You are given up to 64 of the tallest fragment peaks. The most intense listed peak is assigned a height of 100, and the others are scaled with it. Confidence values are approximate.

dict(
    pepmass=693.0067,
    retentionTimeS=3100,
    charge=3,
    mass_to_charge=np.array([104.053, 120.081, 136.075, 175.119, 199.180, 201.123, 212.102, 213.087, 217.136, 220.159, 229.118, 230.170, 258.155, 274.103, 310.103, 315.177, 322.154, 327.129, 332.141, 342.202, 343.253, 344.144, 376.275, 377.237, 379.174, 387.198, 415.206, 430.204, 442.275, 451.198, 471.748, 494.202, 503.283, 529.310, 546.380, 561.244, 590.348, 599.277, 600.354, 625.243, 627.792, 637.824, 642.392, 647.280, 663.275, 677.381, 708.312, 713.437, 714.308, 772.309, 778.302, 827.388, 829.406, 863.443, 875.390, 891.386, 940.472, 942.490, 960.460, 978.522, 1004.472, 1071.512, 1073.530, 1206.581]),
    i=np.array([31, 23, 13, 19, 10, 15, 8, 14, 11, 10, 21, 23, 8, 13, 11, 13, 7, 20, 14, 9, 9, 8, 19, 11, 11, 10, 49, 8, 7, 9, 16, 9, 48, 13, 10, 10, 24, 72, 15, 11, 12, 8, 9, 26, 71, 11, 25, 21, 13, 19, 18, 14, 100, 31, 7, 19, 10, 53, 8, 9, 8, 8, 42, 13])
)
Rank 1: (+229.16)-IC(+57.02)PNDLMILDPDEM(+15.99)R
Probability correct: 0.99
Mods: a TMT 6/10/11-plex tag on the N-terminus, carbamidomethylation on C2 and oxidation on M14
Formula: C84[13C]4H146N21[15N]O29S3
Calculated monoisotopic mass: 2075.9893 Da
Cleavages seen: 11 of 14
Protein match: Adenylyl-sulfate reductase subunit beta (aprB, A0A6P1ZM66)
Protein positions: 24-38
Organism: Oceanidesulfovibrio marinus
Termini: one end was not made by the enzyme
Explained peaks: 175.12 [y1 +R]; 322.15 [y2 +M(+15.99)]; 451.20 [y3 +E]; 663.28 [y5 +PD]; 332.14 [y5(2+)]; 778.30 [y6 +D]; 891.39 [y7 +L]; 1004.47 [y8 +I]; 343.25 [b1 +(+229.16)-I]; 503.28 [b2 +C(+57.02)]; 829.41 [b5 +PND]; 942.49 [b6 +L]; 1073.53 [b7 +M]; 258.16 [y2-64]; 387.20 [y3-64]; 599.28 [y5-64]; 714.31 [y6-64]; 827.39 [y7-64]; 940.47 [y8-64]; 1071.51 [y9-64]; 327.13 [internal-PND]; 342.20 [internal-ILD]; 104.05 [imm(M)]; 230.17 [whole tag]

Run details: The biological source of the sample is Oceanidesulfovibrio marinus. Conditions of this sample: run type: fraction series; strain: CS1; material: cells. Enzyme: trypsin. Peptides were fragmented with HCD and the spectra were recorded on Q Exactive Plus.